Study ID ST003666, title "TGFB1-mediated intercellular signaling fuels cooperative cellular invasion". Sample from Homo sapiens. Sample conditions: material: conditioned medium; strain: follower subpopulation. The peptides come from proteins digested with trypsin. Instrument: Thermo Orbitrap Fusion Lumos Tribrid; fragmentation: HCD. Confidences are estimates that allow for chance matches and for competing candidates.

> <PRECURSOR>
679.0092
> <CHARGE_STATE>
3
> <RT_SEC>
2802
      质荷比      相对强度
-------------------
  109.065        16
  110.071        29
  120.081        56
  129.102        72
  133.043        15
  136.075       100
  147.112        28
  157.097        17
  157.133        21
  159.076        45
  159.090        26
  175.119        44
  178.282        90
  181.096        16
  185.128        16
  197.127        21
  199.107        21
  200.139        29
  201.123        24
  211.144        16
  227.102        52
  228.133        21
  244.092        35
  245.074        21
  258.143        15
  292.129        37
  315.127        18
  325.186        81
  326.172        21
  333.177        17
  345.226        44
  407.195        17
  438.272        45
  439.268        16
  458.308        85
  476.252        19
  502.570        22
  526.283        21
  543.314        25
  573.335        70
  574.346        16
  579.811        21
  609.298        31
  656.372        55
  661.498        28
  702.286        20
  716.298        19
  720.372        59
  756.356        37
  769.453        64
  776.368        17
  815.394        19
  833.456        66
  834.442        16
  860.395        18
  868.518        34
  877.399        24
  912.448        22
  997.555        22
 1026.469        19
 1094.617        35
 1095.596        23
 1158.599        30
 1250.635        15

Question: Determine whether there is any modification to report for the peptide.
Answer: Yes, namely oxidation on M13.

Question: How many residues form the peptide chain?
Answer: It contains 18 residues.

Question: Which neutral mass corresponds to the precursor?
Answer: Result 2034.006 Da; calc: (m/z − 1.00728) × 3.

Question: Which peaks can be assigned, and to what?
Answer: {"Y immonium": 136.075, "a2+": 157.133, "y1+": 175.119, "b2+": 185.128, "internal PEV": 326.172, "y3+": 345.226, "y4+": 458.308, "b4+": 476.252, "y5+": 573.335, "y10++": 579.811, "y6-CH4SO+": 656.372, "y6+": 720.372, "y7-CH4SO+": 769.453, "b7+": 776.368, "y7+": 833.456, "b8+": 877.399, "y10-CH4SO+": 1094.617}

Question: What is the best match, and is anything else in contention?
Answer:
1. LAYQGQDTPEVLM[Oxidation]DIGLR (99%)

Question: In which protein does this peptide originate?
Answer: Tyrosine-protein kinase receptor UFO (AXL, P30530), residues 369 to 386.

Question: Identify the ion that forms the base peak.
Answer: The ion observed at m/z 136.075 is Y immonium. It represents the immonium ion of tyrosine.

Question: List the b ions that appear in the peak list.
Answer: b2, b4, b7 and b8.